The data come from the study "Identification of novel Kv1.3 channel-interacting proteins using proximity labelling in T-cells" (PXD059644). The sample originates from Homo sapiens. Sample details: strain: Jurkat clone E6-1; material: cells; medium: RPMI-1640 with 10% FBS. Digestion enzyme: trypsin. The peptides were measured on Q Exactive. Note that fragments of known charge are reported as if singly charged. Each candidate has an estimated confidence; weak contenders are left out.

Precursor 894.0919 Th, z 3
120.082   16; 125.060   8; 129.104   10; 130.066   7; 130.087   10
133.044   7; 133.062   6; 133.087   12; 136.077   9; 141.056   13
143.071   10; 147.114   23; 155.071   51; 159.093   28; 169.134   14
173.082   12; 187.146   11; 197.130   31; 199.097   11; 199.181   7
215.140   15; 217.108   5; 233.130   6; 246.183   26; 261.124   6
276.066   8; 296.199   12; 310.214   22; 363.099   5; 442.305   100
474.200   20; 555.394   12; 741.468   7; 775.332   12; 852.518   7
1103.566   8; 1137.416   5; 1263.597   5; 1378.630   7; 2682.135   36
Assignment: LTLVDTPGFGDSVDC[Carbamidomethyl]SDC[Carbamidomethyl]WLPVVK
Estimated probability: 90%
Modifications: carbamidomethylation on C15 and carbamidomethylation on C18; Formula: C118H182N28O39S2; Precursor mass error: -0.8 ppm; Share of listed intensity explained: 62%; Bonds covered: 9 of 23; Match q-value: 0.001; Residues whose order the peaks leave open: L1-T2, L3-V13, S16-C18, P21-V22
Marked peaks:
120.082   16 (imm F); 125.060   8 (n/a); 129.104   10 (y1-H2O); 130.066   7 (n/a); 130.087   10 (y1-NH3)
133.044   7 (imm C(cam)); 133.062   6 (n/a); 133.087   12 (n/a); 136.077   9 (n/a); 141.056   13 (n/a)
143.071   10 (n/a); 147.114   23 (y1); 155.071   51 (n/a); 159.093   28 (imm W); 169.134   14 (n/a)
173.082   12 (n/a); 187.146   11 (a2); 197.130   31 (b2-H2O); 199.097   11 (n/a); 199.181   7 (n/a)
215.140   15 (b2); 217.108   5 (n/a); 233.130   6 (n/a); 246.183   26 (y2); 261.124   6 (n/a)
276.066   8 (internal-DC[Carbamidomethyl]); 296.199   12 (internal-PVV); 310.214   22 (b3-H2O); 363.099   5 (internal-DC[Carbamidomethyl]S); 442.305   100 (y4)
474.200   20 (internal-PGFGD); 555.394   12 (y5); 741.468   7 (y6); 775.332   12 (n/a); 852.518   7 (n/a)
1103.566   8 (y9); 1137.416   5 (n/a); 1263.597   5 (y10); 1378.630   7 (y11); 2682.135   36 (n/a)